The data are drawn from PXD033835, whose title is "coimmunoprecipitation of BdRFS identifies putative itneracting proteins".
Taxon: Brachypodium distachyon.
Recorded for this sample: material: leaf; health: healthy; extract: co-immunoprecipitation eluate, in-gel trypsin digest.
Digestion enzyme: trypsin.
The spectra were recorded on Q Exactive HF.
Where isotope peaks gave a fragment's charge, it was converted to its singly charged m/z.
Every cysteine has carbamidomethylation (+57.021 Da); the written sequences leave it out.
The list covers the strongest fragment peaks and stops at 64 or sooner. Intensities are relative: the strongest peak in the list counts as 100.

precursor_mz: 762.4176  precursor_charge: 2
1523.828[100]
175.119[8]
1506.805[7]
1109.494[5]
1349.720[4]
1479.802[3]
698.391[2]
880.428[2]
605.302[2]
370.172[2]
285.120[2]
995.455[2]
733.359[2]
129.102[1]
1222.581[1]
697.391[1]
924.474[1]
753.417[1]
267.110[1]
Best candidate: RGPVGNVGVTVTPDR - tentative, 60%
Fragment matches: 175.119 y1; 370.172 y3-NH3; 753.417 precursor-H2O^2+; 1349.720 b14; 1523.828 precursor